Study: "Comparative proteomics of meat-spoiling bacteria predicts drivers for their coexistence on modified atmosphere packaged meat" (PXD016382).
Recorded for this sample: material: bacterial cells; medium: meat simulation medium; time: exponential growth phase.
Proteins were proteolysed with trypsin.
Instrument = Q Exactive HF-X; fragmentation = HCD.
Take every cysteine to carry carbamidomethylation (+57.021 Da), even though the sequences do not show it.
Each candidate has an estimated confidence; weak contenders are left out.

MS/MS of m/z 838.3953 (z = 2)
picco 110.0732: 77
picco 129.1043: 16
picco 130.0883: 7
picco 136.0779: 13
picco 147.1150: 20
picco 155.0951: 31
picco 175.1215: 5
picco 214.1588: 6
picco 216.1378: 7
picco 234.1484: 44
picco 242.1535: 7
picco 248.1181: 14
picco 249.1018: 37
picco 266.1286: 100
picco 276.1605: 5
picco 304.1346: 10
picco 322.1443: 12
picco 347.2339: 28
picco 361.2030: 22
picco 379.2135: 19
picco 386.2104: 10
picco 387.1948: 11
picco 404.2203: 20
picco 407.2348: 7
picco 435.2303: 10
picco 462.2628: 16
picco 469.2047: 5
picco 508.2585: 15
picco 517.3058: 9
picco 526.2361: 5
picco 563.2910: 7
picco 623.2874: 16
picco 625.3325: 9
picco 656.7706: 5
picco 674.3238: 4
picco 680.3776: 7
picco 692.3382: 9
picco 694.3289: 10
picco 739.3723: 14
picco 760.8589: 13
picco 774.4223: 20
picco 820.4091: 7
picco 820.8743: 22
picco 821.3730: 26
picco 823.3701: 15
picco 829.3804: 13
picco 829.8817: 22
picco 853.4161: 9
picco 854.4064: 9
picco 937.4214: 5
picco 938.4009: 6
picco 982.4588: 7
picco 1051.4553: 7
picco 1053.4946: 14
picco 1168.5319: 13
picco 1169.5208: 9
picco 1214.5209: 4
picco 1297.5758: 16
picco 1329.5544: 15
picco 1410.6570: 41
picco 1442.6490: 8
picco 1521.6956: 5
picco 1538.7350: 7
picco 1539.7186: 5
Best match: HQLEDAENNYDLSK (almost certain, 99%)
PTMs: none
Calculated mass: 1674.7485 Da
Mass error: +16.4 ppm
Matched intensity: 72%
Bonds covered: 12 of 13
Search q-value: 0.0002
Taxon: Brochothrix thermosphacta
Precursor neutral mass: 1674.776 Da
Order not shown by the fragments: H1-Q2
Fragment assignments:
y1	147.1150
y2	234.1484
y3	347.2339
y4	462.2628
y5	625.3325
y6	739.3723
y7	853.4161
y8	982.4588
y9	1053.4946
y10	1168.5319
y11	1297.5758
y12	1410.6570
b2	266.1286
b3	379.2135
b4	508.2585
b5	623.2874
b6	694.3289
b7	823.3701
b8	937.4214
b9	1051.4553
b9(2+)	526.2361
b10	1214.5209
b11	1329.5544
b12	1442.6490
y1-18	129.1043
y1-17	130.0883
y2-18	216.1378
y13-17	1521.6956
y13-18(2+)	760.8589
b2-18	248.1181
b2-17	249.1018
b3-18	361.2030
b11-17(2+)	656.7706
precursor-18(2+)	829.3804
precursor-17(2+)	829.8817
internal QL-28	214.1588
internal QL	242.1535
Imm-H	110.0732
Imm-Y	136.0779